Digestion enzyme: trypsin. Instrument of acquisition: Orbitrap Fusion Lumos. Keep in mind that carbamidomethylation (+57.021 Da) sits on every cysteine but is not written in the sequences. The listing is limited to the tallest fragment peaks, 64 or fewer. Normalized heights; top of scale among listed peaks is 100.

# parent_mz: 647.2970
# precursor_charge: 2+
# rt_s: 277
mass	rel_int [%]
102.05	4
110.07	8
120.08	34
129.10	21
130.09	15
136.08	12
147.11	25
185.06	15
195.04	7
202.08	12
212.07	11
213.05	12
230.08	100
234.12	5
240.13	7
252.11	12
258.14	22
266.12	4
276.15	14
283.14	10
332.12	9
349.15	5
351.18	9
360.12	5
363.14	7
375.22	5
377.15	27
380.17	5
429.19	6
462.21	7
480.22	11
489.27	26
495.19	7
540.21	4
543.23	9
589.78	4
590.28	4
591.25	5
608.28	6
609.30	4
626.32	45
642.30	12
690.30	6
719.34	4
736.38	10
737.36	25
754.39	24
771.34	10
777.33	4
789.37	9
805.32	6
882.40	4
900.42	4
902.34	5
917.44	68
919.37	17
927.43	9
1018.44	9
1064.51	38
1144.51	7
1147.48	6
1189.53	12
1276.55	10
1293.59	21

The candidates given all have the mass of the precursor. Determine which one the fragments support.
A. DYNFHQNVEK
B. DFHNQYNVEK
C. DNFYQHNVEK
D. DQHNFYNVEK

C

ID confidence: 99%
What each peak is:
230.08	b2
917.44	y7
626.32	y5
1064.51	y8
120.08	imm F
377.15	b3
489.27	y4
147.11	y1
737.36	y6-17
754.39	y6
258.14	y2-18
129.10	y1-18
1293.59	prec
919.37	b7
130.09	y1-17
276.15	y2
136.08	imm Y
213.05	b2-17
252.11	int HN
202.08	a2
480.22	int HNVE
212.07	b2-18
736.38	y6-18
1018.44	b8
543.23	int YQHN
351.18	int HNV
110.07	imm H
805.32	b6
429.19	int YQH
1147.48	b9
380.17	int QHN
375.22	y3
902.34	b7-17
349.15	a3
360.12	b3-17
540.21	b4
609.30	y5-17
777.33	a6
589.78	y9^2
266.12	int QH
900.42	y7-17
102.05	imm E